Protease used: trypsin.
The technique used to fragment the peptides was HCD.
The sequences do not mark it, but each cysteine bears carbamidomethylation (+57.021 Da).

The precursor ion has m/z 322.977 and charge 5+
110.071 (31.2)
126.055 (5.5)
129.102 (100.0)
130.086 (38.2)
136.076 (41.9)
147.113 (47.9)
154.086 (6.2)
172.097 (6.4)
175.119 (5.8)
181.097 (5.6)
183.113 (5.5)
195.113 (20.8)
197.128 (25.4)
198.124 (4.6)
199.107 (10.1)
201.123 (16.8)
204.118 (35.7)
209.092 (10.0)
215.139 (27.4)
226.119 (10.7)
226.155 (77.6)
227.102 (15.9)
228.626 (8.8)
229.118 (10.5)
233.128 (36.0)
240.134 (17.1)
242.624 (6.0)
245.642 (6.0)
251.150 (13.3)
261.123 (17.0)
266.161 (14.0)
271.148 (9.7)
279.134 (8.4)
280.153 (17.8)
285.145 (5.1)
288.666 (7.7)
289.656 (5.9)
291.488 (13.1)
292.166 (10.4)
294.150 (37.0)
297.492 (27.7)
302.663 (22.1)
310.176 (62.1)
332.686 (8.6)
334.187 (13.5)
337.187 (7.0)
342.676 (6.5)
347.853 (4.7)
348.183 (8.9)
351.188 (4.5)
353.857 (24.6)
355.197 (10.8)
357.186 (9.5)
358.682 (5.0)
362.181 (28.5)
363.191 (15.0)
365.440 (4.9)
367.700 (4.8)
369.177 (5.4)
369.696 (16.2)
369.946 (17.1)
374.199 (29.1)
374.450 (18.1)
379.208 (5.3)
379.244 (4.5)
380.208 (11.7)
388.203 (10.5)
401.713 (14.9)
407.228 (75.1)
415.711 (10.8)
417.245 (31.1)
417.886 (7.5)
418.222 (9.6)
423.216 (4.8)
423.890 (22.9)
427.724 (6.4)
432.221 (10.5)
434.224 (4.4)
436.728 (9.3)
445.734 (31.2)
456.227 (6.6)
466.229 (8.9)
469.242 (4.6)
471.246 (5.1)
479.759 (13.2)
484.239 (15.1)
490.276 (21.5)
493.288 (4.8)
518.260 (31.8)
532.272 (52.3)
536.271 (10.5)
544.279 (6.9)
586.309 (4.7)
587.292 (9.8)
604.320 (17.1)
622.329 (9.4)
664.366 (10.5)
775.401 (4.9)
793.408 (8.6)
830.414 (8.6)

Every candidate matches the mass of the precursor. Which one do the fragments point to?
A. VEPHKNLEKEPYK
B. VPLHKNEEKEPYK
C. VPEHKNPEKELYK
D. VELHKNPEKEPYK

Result: D, VELHKNPEKEPYK. In terms of matched b and y ions, the counts are 9 for A, 9 for B, 6 for C and 13 for D.

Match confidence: firm
Matched peaks: 110.071 is imm H, 129.102 is y1-H2O, 130.086 is y1-NH3, 136.076 is imm Y, 147.113 is y1, 201.123 is a2, 204.118 is y3²⁺, 229.118 is b2, 240.134 is b4²⁺, 292.166 is y2-H2O, 297.492 is y7³⁺, 310.176 is y2, 332.686 is y5²⁺, 337.187 is internal-PEK-H2O, 355.197 is internal-PEK, 379.244 is internal-LHK, 388.203 is y6-H2O²⁺, 407.228 is y3, 423.890 is y10³⁺, 436.728 is y7-H2O²⁺, 445.734 is y7²⁺, 469.242 is internal-KNPE, 484.239 is internal-PEKE, 493.288 is internal-LHKN, 518.260 is y4-H2O, 536.271 is y4, 664.366 is y5, 775.401 is y6-H2O, 793.408 is y6